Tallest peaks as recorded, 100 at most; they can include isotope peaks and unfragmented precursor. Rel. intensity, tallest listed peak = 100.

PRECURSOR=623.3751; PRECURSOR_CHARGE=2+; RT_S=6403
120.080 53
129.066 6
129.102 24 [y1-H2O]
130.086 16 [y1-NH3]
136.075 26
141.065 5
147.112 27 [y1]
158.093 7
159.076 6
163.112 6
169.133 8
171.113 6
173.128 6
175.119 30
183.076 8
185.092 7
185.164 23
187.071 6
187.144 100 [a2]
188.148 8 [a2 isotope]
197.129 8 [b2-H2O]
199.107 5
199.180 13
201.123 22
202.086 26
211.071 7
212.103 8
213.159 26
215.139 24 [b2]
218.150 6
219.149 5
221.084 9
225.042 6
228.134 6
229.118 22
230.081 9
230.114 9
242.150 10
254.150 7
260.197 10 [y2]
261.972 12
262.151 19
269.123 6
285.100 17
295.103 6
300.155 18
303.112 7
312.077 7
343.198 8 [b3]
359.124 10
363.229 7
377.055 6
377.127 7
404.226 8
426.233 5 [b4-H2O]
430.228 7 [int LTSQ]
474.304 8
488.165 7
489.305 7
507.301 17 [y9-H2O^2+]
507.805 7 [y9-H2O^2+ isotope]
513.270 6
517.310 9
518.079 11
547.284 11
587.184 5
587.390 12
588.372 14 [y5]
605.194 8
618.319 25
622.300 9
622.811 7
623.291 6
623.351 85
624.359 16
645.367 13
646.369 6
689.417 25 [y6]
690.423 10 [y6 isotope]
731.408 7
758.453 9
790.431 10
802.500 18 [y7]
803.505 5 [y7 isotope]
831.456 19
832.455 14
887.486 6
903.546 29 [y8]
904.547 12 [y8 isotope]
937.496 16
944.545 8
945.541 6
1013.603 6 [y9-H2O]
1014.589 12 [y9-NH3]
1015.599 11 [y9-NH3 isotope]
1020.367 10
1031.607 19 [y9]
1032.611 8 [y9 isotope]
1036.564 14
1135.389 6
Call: TLQTLTSQLLK (99%)
Molecular formula: C55H100N14O18 | Monoisotopic mass: 1244.7340 Da | Matched intensity: 32% | Bond coverage: 7 of 10 | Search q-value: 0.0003 | Neutral mass: 1244.736 Da | Order taken from the database: T1-L2, S7-L9

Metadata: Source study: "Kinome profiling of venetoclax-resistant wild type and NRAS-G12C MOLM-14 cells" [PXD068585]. The sample derives from Homo sapiens. Conditions of this sample: strain: MOLM-14; material: cells; genotype: NRAS G12C; extract: multiplexed kinase inhibitor bead enrichment. Digested with trypsin. The instrument was Q Exactive HF, and the fragmentation method was HCD.